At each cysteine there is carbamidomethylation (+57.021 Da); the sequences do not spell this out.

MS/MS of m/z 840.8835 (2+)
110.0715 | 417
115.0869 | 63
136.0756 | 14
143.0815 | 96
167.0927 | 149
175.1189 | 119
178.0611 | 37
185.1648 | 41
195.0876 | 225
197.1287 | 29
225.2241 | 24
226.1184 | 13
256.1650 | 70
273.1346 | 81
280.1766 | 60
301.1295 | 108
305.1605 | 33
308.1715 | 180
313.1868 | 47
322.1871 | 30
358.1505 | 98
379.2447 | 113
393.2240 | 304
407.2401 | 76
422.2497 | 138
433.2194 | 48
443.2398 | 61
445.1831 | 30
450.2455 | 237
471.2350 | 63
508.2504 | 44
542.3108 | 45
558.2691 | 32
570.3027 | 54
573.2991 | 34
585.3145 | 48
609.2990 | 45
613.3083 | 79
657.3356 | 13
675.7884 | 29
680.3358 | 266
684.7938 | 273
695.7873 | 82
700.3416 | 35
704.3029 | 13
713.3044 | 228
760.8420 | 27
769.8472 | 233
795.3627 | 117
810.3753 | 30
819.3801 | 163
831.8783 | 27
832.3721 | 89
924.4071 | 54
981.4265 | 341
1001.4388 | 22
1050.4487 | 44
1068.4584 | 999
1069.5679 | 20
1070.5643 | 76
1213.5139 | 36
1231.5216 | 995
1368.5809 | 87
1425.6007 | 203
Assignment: (carb)-VIGHYSGEDATDAFR
Certainty: fairly confident
Calculated monoisotopic mass: 1679.7540 Da | Mass error: -0.9 ppm | Cleavages seen: 14 of 14 | Residues the ladder does not order: none
Peak labels:
110.0715 | 417 [imm. H]
115.0869 | 63 [a1]
136.0756 | 14 [imm. Y]
143.0815 | 96 [b1]
167.0927 | 149 [GH-CO internal]
175.1189 | 119 [y1]
178.0611 | 37 [none]
185.1648 | 41 [none]
195.0876 | 225 [GH internal]
197.1287 | 29 [none]
225.2241 | 24 [none]
226.1184 | 13 [none]
256.1650 | 70 [b2]
273.1346 | 81 [HY-CO internal]
280.1766 | 60 [none]
301.1295 | 108 [HY internal]
305.1605 | 33 [y2-NH3]
308.1715 | 180 [IGH internal]
313.1868 | 47 [b3]
322.1871 | 30 [y2]
358.1505 | 98 [GHY internal]
379.2447 | 113 [none]
393.2240 | 304 [y3]
407.2401 | 76 [none]
422.2497 | 138 [a4]
433.2194 | 48 [none]
443.2398 | 61 [none]
445.1831 | 30 [GHYS internal]
450.2455 | 237 [b4]
471.2350 | 63 [IGHY internal]
508.2504 | 44 [y4]
542.3108 | 45 [none]
558.2691 | 32 [none]
570.3027 | 54 [none]
573.2991 | 34 [none]
585.3145 | 48 [a5]
609.2990 | 45 [y5]
613.3083 | 79 [b5]
657.3356 | 13 [none]
675.7884 | 29 [y12-H2O 2+]
680.3358 | 266 [y6]
684.7938 | 273 [y12 2+]
695.7873 | 82 [none]
700.3416 | 35 [b6]
704.3029 | 13 [y13-H2O 2+]
713.3044 | 228 [y13 2+]
760.8420 | 27 [y14-H2O 2+]
769.8472 | 233 [y14 2+]
795.3627 | 117 [y7]
810.3753 | 30 [none]
819.3801 | 163 [none]
831.8783 | 27 [prec-H2O 2+]
832.3721 | 89 [prec-NH3 2+]
924.4071 | 54 [y8]
981.4265 | 341 [y9]
1001.4388 | 22 [b9]
1050.4487 | 44 [y10-H2O]
1068.4584 | 999 [y10]
1069.5679 | 20 [none]
1070.5643 | 76 [none]
1213.5139 | 36 [y11-H2O]
1231.5216 | 995 [y11]
1368.5809 | 87 [y12]
1425.6007 | 203 [y13]

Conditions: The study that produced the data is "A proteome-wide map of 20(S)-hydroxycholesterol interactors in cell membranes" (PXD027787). The origin of the sample is Mus musculus. Experimental condition: strain: NIH3T3; material: cell lysate; extract: biotinylated 20(S)-hydroxycholesterol probe pulldown. Digestion enzyme: trypsin. These are HCD spectra.